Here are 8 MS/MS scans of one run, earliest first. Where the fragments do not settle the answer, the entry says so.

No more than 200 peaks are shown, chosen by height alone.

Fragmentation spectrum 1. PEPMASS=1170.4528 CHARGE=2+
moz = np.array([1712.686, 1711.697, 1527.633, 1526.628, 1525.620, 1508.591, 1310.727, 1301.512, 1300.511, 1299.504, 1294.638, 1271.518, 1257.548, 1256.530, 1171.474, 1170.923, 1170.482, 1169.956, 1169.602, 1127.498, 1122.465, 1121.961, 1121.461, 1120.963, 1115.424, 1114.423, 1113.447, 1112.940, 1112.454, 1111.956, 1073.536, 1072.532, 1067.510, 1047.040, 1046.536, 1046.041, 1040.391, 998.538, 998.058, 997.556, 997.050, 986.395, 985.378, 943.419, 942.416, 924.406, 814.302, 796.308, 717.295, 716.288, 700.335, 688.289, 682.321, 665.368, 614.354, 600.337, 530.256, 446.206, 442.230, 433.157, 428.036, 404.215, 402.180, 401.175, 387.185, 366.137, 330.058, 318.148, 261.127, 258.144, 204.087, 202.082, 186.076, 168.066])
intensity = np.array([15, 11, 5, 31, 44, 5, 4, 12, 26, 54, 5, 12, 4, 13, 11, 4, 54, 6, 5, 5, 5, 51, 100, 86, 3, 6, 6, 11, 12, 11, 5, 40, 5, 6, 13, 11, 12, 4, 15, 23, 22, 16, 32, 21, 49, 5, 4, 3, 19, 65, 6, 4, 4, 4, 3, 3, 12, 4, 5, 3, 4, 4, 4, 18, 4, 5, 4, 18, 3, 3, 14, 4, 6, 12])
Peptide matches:
  REDEGEPGDEGQPEGEGS(ph)QEK isolated at M+1	90%
Matched intensity: 65%
Bond coverage: 8 of 20
Labelled peaks:
mz,ion
258.144,y2-H2O
387.185,y3-NH3
401.175,b3
402.180,b3 isotope
404.215,y3
530.256,y5-H3PO4
688.289,a6
716.288,b6
717.295,b6 isotope
796.308,b7-NH3
814.302,y7
942.416,y9-H3PO4
943.419,y9-H3PO4 isotope
985.378,b9
1040.391,y9
1114.423,b10
1115.424,b10 isotope
1120.963,p-H3PO4^2+
1121.461,p-H3PO4^2+ isotope
1121.961,p-H3PO4^2+ 2nd isotope
1122.465,p-H3PO4^2+ 3rd isotope
1127.498,y11-H3PO4
1169.956,p^2+
1256.530,y12-H3PO4
1271.518,a12
1299.504,b12
1300.511,b12 isotope
1301.512,b12 2nd isotope
1508.591,b14-NH3
1525.620,b14
1526.628,b14 isotope
1527.633,b14 2nd isotope
1711.697,b16
1712.686,b16 isotope

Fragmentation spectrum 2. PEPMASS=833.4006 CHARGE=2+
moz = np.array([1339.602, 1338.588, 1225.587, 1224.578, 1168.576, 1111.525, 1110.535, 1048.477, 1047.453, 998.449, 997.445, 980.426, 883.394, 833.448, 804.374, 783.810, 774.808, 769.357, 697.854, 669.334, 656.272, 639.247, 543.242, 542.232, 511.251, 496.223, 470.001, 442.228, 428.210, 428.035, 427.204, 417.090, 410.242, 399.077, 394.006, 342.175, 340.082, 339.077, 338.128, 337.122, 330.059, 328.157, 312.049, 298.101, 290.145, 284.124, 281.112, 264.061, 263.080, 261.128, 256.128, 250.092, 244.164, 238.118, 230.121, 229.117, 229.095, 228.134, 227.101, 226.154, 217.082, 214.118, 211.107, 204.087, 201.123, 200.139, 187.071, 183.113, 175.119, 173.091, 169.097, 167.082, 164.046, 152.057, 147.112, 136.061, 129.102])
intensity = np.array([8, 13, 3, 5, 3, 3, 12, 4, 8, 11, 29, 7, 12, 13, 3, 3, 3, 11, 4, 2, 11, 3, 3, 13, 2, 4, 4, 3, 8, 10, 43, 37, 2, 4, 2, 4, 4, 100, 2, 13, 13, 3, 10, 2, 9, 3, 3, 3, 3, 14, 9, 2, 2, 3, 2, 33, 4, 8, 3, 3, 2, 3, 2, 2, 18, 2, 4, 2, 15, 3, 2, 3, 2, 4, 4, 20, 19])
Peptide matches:
  VEVNNLNNLNN(deam)HDR	98%
Precursor mass error: -0.0 ppm
Matched intensity: 41%
Bond coverage: 12 of 13
Labelled peaks:
mz,ion
175.119,y1
201.123,a2
211.107,b2-H2O
229.117,b2
230.121,b2 isotope
290.145,y2
342.175,internal-NNL
427.204,y3
428.210,y3 isotope
442.228,b4
542.232,y4
639.247,y5-NH3
656.272,y5
769.357,y6
883.394,y7
980.426,y8-NH3
997.445,y8
998.449,y8 isotope
1110.535,y9
1224.578,y10
1225.587,y10 isotope
1338.588,y11
1339.602,y11 isotope

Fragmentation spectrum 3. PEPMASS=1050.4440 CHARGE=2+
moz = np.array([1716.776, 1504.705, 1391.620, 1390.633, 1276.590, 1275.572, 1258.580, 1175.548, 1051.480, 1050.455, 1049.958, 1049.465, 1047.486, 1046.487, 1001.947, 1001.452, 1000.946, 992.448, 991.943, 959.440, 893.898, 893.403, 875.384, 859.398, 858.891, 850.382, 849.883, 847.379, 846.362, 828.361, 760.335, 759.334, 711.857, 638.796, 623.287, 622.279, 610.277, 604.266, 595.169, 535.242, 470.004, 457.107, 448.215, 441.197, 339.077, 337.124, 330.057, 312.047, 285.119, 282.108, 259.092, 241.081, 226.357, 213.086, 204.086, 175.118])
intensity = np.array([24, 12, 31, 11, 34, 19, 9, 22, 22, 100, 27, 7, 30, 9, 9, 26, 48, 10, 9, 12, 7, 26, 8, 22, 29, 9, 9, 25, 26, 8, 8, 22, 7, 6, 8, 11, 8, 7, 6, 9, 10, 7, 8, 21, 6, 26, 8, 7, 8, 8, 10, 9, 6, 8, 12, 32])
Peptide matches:
  TNS(ph)PDLDTQSLSHSSGTDR isolated at M+2	70%
  T(ph)NSPDLDTQSLSHSSGTDR isolated at M+2	25%
  T(ph)NSPDLDTQ(deam)SLSHSSGTDR isolated at M+1	5%
Labelled peaks for the first candidate:
mz,ion
175.118,y1
285.119,b3-H3PO4
441.197,internal-PDLD
448.215,y4
535.242,y5
595.169,b5
604.266,y6-H2O
610.277,b6-H3PO4
622.279,y6
623.287,y6 isotope
759.334,y7
760.335,y7 isotope
828.361,y8-H2O
846.362,y8
849.883,y16-NH3^2+
850.382,y16-NH3^2+ isotope
959.440,y9
1046.487,y10
1047.486,y10 isotope
1258.580,y12-NH3
1275.572,y12
1390.633,y13

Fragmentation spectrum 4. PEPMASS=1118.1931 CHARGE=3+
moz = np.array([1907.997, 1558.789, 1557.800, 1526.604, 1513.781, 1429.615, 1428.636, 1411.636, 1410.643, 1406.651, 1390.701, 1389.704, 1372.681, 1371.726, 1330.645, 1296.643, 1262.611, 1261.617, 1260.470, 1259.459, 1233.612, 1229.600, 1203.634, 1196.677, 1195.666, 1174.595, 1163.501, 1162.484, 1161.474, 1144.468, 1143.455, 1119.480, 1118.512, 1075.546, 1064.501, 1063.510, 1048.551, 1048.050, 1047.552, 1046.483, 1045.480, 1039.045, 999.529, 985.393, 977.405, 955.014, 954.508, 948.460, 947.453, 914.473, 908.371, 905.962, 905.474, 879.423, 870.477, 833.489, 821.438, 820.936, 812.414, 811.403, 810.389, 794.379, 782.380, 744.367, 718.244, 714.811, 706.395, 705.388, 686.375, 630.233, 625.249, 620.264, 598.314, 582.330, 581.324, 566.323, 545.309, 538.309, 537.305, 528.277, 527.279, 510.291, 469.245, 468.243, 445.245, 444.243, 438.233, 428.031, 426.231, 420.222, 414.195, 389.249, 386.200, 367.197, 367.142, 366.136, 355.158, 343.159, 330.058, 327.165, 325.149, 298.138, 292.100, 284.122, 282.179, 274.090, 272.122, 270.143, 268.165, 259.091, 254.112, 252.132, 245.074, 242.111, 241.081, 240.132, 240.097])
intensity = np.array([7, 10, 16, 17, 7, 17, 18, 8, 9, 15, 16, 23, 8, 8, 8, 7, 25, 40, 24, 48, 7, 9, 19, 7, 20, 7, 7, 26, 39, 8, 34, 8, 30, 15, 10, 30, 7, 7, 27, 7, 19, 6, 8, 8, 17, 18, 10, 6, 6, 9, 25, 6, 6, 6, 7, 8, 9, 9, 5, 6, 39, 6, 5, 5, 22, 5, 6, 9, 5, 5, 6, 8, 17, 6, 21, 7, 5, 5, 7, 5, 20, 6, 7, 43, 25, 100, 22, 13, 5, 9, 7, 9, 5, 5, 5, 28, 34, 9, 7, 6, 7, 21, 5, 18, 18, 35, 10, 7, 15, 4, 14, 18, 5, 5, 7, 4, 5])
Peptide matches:
  ADPALLNN(deam)HSNLKPAPTAPAVPS(ph)SPDAT(ph)PEAK	55%
  ADPALLN(deam)NHSNLKPAPTAPAVPS(ph)SPDAT(ph)PEAK	25%
  ADPALLNNHSN(deam)LKPAPTAPAVPS(ph)SPDAT(ph)PEAK	10%
Labelled peaks for the first candidate:
mz,ion
240.132,internal-APA
252.132,internal-APT-H2O
268.165,internal-PAV
270.143,internal-APT
282.179,internal-PAL
284.122,b3
298.138,internal-PEA
327.165,a4
343.159,internal-LNN(deam)
355.158,b4
367.197,internal-PAPT
426.231,y4-H2O
438.233,internal-PAPTA
444.243,y4
445.245,y4 isotope
468.243,b5
469.245,b5 isotope
527.279,y5-H3PO4
528.277,y5-H3PO4 isotope
581.324,b6
582.330,b6 isotope
598.314,y6-H3PO4
625.249,y5
630.233,y11^2+
714.811,y14-H3PO4^2+
810.389,b8
905.474,b18-NH3^2+
908.371,y8
947.453,b9
948.460,b9 isotope
977.405,y9-H2O
1039.045,b21-NH3^2+
1047.552,b21^2+
1048.050,b21^2+ isotope
1048.551,b21^2+ 2nd isotope
1161.474,y11-H3PO4
1162.484,y11-H3PO4 isotope
1233.612,a12
1259.459,y11
1260.470,y11 isotope
1261.617,b12
1262.611,b12 isotope
1372.681,b13-NH3
1389.704,b13
1390.701,b13 isotope
1428.636,y14-H3PO4
1526.604,y14
1557.800,b15

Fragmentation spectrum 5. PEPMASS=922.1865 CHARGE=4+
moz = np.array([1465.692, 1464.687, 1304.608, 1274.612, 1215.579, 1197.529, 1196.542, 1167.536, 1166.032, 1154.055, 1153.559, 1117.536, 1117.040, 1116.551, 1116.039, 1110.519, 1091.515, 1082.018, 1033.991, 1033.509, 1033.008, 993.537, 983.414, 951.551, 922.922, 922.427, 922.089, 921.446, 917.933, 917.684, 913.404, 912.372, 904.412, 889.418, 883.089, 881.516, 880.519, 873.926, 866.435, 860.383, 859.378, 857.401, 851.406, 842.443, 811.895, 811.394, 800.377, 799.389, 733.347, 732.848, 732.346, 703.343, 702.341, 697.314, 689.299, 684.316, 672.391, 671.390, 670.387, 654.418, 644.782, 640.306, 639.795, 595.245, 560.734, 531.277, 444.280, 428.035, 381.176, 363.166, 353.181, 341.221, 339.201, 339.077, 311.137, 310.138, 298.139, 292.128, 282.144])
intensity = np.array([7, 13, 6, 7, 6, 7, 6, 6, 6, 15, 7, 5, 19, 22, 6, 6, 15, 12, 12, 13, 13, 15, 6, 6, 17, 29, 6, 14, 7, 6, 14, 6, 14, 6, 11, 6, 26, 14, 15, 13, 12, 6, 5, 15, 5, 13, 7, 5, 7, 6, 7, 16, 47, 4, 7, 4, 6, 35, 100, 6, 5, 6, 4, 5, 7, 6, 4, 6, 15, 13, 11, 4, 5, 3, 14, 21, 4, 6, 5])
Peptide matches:
  QPTAEGSGSDAHSVESLTAQNLSLHSGTAT(ph)PPLTSR isolated at M+1	55%
  something else	45%
Labelled peaks:
mz,ion
310.138,b3-NH3
381.176,b4-NH3
560.734,b12-H2O^2+
670.387,y6
671.390,y6 isotope
672.391,y6 2nd isotope
851.406,y7
857.401,y16-H2O^2+
866.435,y16^2+
904.412,y8-H2O
912.372,b10-H2O
913.404,b19^2+
917.684,p-NH3^4+
917.933,p-NH3^4+ isotope
983.414,b11-H2O
1082.018,b22-H2O^2+
1116.551,y21^2+
1167.536,y11
1304.608,y12

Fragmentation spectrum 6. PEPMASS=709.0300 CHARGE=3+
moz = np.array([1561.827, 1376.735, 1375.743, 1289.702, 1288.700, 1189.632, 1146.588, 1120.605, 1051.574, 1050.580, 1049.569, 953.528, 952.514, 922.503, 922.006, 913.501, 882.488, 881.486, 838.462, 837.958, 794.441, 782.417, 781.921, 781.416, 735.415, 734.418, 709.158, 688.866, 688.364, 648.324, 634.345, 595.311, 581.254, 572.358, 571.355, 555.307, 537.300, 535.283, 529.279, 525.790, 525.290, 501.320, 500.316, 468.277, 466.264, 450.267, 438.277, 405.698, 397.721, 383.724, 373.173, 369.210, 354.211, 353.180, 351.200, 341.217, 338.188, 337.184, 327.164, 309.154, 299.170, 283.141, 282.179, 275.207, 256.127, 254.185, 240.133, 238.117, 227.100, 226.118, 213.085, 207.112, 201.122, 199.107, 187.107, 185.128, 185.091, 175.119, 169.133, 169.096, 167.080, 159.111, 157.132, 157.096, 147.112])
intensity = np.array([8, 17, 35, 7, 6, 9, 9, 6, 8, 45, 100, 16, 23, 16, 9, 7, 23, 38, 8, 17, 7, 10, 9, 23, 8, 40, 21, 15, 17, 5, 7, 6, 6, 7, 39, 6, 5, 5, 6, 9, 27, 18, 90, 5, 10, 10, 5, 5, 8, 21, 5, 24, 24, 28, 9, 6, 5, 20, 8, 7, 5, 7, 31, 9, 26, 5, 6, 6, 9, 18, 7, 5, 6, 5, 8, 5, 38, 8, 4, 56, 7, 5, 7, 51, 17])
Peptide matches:
  PSPAISVSVS(ph)APAFYAPQKK	95%
  PSPAISVS(ph)VSAPAFYAPQKK	5%
Precursor mass error: +1.2 ppm
Matched intensity: 81%
Bond coverage: 12 of 19
Labelled peaks for the first candidate:
mz,ion
147.112,y1
157.096,a2
157.132,internal-AI-CO
159.111,internal-SV-CO
167.080,b2-H2O
169.096,internal-PA
185.091,b2
185.128,internal-AI
187.107,internal-SV
201.122,internal-IS
226.118,internal-PQ
238.117,internal-SPA-H2O
240.133,internal-APA
256.127,internal-SPA
275.207,y2
282.179,internal-PAI
353.180,b4
354.211,internal-PQK
369.210,internal-SPAI
466.264,b5
468.277,internal-PAISV
500.316,y4
501.320,y4 isotope
525.290,y9^2+
525.790,y9^2+ isotope
535.283,b6-H2O
555.307,internal-PAISVS
571.355,y5
572.358,y5 isotope
595.311,y11-H3PO4^2+
634.345,b7-H2O
688.364,y13-H3PO4^2+
688.866,y13-H3PO4^2+ isotope
734.418,y6
735.415,y6 isotope
781.416,y15-H3PO4^2+
781.921,y15-H3PO4^2+ isotope
782.417,y15-H3PO4^2+ 2nd isotope
837.958,y16-H3PO4^2+
838.462,y16-H3PO4^2+ isotope
881.486,y7
882.488,y7 isotope
922.006,y18-H3PO4^2+
922.503,y18-H3PO4^2+ isotope
952.514,y8
1049.569,y9
1050.580,y9 isotope
1120.605,y10
1189.632,y11-H3PO4
1288.700,y12-H3PO4
1289.702,y12-H3PO4 isotope
1375.743,y13-H3PO4
1376.735,y13-H3PO4 isotope
1561.827,y15-H3PO4

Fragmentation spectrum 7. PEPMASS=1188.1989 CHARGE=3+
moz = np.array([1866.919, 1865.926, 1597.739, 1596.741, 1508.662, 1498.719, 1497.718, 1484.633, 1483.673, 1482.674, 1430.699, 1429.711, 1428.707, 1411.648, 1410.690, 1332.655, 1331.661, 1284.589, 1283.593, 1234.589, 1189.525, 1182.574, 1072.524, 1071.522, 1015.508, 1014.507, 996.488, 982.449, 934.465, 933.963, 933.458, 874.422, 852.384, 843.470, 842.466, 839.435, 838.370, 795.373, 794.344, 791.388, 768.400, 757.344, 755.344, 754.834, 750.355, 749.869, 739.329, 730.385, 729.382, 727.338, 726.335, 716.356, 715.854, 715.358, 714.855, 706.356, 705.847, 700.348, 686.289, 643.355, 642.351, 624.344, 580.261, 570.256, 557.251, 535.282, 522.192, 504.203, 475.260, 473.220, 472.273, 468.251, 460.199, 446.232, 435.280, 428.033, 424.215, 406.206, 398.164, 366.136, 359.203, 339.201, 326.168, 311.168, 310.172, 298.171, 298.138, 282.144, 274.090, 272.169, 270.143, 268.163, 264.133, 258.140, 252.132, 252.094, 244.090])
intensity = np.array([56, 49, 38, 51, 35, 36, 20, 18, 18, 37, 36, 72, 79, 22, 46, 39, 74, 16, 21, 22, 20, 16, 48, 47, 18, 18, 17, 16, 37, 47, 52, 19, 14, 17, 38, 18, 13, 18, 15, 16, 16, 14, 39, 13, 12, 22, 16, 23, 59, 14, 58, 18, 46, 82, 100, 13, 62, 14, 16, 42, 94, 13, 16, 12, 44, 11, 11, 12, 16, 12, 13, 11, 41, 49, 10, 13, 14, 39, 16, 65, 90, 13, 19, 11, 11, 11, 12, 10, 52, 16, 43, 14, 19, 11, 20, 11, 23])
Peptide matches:
  SS(ph)PGLYTSPGQDSLQPTAVS(ph)PPYGGDISPVSPSR isolated at M+1	65%
  S(ph)SPGLYTSPGQDSLQPTAVS(ph)PPYGGDISPVSPSR isolated at M+1	15%
  SSPGLYTS(ph)PGQDSLQPTAVS(ph)PPYGGDISPVSPSR isolated at M+1	5%
  something else	15%
Labelled peaks for the first candidate:
mz,ion
244.090,internal-QD
252.132,internal-PTA-H2O
268.163,internal-PGL
270.143,internal-PTA
339.201,internal-LQP
359.203,y3
398.164,internal-PGQD
424.215,b5-H3PO4
446.232,y4
522.192,b5
624.344,y6-H2O
642.351,y6
643.355,y6 isotope
705.847,y14-H2O^2+
714.855,y14^2+
715.358,y14^2+ isotope
715.854,y14^2+ 2nd isotope
716.356,y14^2+ 3rd isotope
729.382,y7
730.385,y7 isotope
842.466,y8
843.470,y8 isotope
874.422,y17-H2O^2+
933.458,y19-H3PO4^2+
933.963,y19-H3PO4^2+ isotope
934.465,y19-H3PO4^2+ 2nd isotope
982.449,y19^2+
996.488,y10-H2O
1014.507,y10
1015.508,y10 isotope
1071.522,y11
1072.524,y11 isotope
1234.589,y12
1331.661,y13
1332.655,y13 isotope
1410.690,y14-H2O
1411.648,y14-NH3
1428.707,y14
1429.711,y14 isotope
1497.718,y15-H3PO4
1498.719,y15-H3PO4 isotope
1596.741,y31-H2O^2+
1865.926,y19-H3PO4
1866.919,y19-H3PO4 isotope

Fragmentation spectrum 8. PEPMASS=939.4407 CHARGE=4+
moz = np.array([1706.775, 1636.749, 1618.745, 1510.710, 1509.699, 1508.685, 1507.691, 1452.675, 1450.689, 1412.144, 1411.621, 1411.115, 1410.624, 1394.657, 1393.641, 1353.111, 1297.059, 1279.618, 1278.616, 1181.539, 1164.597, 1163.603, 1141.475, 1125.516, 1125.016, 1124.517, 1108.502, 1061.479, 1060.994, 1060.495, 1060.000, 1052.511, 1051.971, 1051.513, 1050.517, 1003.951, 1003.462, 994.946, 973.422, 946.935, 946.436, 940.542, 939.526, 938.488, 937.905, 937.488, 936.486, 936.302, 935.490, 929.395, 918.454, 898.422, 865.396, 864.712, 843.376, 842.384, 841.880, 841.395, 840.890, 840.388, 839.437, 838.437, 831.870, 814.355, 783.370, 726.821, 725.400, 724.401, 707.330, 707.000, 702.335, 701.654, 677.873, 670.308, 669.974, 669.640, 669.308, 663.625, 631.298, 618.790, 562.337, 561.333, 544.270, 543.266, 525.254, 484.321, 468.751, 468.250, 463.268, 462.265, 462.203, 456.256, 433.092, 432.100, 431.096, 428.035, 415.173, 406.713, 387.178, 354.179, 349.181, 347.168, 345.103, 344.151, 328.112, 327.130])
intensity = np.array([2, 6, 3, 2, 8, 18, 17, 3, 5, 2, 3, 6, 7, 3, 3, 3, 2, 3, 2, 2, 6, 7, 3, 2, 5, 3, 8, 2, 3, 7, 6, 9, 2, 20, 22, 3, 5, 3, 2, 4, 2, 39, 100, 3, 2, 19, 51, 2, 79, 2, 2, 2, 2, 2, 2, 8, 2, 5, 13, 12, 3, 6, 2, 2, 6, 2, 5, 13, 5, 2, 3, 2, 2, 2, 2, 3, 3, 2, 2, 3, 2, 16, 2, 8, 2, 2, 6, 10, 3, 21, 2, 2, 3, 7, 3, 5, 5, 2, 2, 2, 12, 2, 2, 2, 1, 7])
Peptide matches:
  HGGYKPSDEHKTDLNPDNLQ(deam)GGDDLDPNYVLSSR	90%
Precursor mass error: +5.2 ppm
Matched intensity: 71%
Bond coverage: 24 of 33
Labelled peaks:
mz,ion
327.130,internal-NPD
345.103,internal-GGDD
349.181,y3
387.178,a4
415.173,b4
462.265,y4
463.268,y4 isotope
468.250,y8^2+
468.751,y8^2+ isotope
525.254,b5-H2O
543.266,b5
544.270,b5 isotope
561.333,y5
562.337,y5 isotope
618.790,b11^2+
631.298,b17^3+
669.308,b12^2+
707.000,b19^3+
707.330,b19^3+ isotope
724.401,y6
725.400,y6 isotope
726.821,b13^2+
783.370,b14^2+
831.870,b15-NH3^2+
838.437,y7
839.437,y7 isotope
840.388,b15^2+
840.890,b15^2+ isotope
841.395,b15^2+ 2nd isotope
842.384,b8
864.712,b24^3+
918.454,y8-NH3
935.490,y8
936.486,y8 isotope
937.488,y8 2nd isotope
938.488,y8 3rd isotope
946.436,b17^2+
946.935,b17^2+ isotope
994.946,b18-NH3^2+
1003.462,b18^2+
1050.517,y9
1051.513,y9 isotope
1052.511,y9 2nd isotope
1060.000,b19^2+
1060.495,b19^2+ isotope
1060.994,b19^2+ 2nd isotope
1108.502,b10
1124.517,b20^2+
1125.016,b20^2+ isotope
1125.516,b20^2+ 2nd isotope
1163.603,y10
1164.597,y10 isotope
1181.539,b22^2+
1278.616,y11
1279.618,y11 isotope
1353.111,b25^2+
1393.641,y12
1410.624,b26^2+
1411.115,b26^2+ isotope
1411.621,b26^2+ 2nd isotope
1450.689,y13
1452.675,b13
1507.691,y14
1508.685,y14 isotope
1509.699,y14 2nd isotope
1510.710,y14 3rd isotope
1618.745,y15-H2O
1636.749,y15

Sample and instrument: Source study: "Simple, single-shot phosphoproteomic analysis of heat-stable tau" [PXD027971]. Organisms in this study: Macaca mulatta and Rattus norvegicus. The protease here was trypsin. Data acquired on Q Exactive.